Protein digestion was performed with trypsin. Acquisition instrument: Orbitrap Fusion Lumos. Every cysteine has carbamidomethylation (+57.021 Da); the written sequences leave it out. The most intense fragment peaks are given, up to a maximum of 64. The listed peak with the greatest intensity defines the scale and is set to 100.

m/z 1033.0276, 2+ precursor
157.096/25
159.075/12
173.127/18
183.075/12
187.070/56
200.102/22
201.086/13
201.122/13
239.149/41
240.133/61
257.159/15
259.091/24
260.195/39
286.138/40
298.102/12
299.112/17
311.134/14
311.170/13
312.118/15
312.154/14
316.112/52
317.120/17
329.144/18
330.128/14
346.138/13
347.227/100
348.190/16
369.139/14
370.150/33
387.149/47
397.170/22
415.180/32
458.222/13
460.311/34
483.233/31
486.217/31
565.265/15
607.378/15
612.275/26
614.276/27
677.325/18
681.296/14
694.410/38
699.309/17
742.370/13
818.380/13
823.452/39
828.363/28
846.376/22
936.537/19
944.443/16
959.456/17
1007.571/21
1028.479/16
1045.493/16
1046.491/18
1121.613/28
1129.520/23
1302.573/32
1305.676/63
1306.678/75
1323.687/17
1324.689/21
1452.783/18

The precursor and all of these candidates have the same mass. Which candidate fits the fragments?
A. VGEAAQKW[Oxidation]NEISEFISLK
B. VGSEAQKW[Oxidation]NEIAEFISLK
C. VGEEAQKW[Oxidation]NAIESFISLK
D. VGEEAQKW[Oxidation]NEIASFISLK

Answer: C
Matches among the b and y ions: 10 for A, 5 for B, 19 for C and 15 for D.

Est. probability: 90%
Fragment annotation: b2 (157.096) | GE-CO internal (159.075) | IS-CO internal (173.127) | EA-H2O internal (183.075) | GE internal (187.070) | AQ internal (200.102) | EA internal (201.086) | IS internal (201.122) | QK internal (257.159) | EE internal (259.091) | y2 (260.195) | b3 (286.138) | GEE-H2O internal (298.102) | EAQ-H2O internal (311.134) | EEA-H2O internal (312.118) | GEE internal (316.112) | EAQ internal (329.144) | EEA internal (330.128) | y3 (347.227) | SFI internal (348.190) | GEEA internal (387.149) | b4-H2O (397.170) | b4 (415.180) | a5 (458.222) | y4 (460.311) | b5 (486.217) | b10++ (565.265) | y5 (607.378) | b6 (614.276) | b12-H2O++ (677.325) | y6 (694.410) | b7 (742.370) | y7 (823.452) | y8 (936.537) | b8 (944.443) | y9 (1007.571) | y10 (1121.613) | b10 (1129.520) | y11-H2O (1305.676) | y11-H2O isotope (1306.678) | y11 (1323.687) | y11 isotope (1324.689)